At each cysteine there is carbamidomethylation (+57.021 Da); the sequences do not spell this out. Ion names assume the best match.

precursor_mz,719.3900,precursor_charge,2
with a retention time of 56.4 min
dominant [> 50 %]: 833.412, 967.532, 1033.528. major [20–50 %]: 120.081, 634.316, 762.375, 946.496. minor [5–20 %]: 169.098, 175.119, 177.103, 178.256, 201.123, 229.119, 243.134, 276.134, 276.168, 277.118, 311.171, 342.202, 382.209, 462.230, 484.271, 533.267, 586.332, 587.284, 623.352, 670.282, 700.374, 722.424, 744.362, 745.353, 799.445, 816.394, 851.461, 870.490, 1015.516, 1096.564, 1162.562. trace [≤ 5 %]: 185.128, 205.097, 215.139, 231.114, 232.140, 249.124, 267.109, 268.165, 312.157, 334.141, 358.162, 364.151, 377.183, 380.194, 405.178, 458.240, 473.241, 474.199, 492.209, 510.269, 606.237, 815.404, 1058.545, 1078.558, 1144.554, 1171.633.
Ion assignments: y(1) +R 175.119 | y(5) 586.332 | y(6) +N 700.374 | y(7) +V 799.445 | y(8) +A 870.490 | y(9) +P 967.532 | y(9)(2+) 484.271 | b(2) +LD 229.119 | b(3) +I 342.202 | y(10)-H2O 1078.558 | a(2) 201.123 | int PAV 268.165 | int VNP 311.171 | int DIE 358.162 | int PAVN 382.209
Best hit: LDIEPAVNPVSQR
Confidence: 0.99
Other contenders: none
Mods: none; Precursor mass error: +2.2 ppm; Bonds covered: 8 of 12; Measured neutral mass: 1436.765 Da; Residues the ladder does not order: L1-D2, P9-Q12

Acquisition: Species: Moorella thermoacetica ATCC 39073. Proteomics of the Moorella thermoacetica-CdS photosynthetic biohybrid system, aiming to clarify electron transport, CO2 fixation and energy production. Experimental condition: strain: ATCC 39073. Protease: trypsin. Acquisition details: instrument Orbitrap Fusion Lumos, fragmentation HCD.